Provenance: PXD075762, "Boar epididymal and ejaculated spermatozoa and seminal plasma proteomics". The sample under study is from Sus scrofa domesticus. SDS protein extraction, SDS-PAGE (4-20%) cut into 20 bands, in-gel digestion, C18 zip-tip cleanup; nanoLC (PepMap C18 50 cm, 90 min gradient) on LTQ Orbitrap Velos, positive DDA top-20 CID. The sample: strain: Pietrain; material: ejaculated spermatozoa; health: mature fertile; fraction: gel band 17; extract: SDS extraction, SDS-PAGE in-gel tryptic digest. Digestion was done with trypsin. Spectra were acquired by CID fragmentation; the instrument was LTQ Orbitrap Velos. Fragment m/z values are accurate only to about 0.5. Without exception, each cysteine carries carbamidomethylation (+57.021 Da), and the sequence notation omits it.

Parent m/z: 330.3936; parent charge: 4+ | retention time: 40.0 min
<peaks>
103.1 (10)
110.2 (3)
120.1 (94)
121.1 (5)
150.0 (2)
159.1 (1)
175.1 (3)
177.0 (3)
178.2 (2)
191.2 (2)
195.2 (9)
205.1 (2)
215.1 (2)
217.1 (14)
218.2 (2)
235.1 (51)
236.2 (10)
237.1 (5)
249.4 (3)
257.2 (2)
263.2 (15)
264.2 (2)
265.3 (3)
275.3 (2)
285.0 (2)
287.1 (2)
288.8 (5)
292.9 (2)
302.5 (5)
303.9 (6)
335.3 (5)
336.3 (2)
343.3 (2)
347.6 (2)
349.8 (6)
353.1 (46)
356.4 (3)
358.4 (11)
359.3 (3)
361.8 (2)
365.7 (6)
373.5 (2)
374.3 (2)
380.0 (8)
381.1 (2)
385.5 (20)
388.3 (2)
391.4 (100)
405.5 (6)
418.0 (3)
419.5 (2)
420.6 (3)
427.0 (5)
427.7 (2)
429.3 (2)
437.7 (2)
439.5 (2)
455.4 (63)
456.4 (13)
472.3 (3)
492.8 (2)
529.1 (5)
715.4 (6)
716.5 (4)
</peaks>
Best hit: FDFGHWGHCR
How sure: very high
Not ruled out: nothing close
Mods: only the fixed ones; Formula: C60H75N19O14S; Precursor error: -0.7 ppm; Matched intensity: 70%; Cleavages seen: 8 of 9; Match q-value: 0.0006; Residues the ladder does not order: W6-G7
Fragment assignments: {"175.1": "y1+", "335.3": "y2+", "472.3": "y3+", "715.4": "y5+", "358.4": "y5++", "427.0": "y6++", "455.4": "y7++", "353.1": "y8+++", "391.4": "y9+++", "263.2": "b2+", "385.5": "y9-H2O+++", "235.1": "a2+", "110.2": "H immonium", "120.1": "F immonium", "716.5": "y5+ 13C"}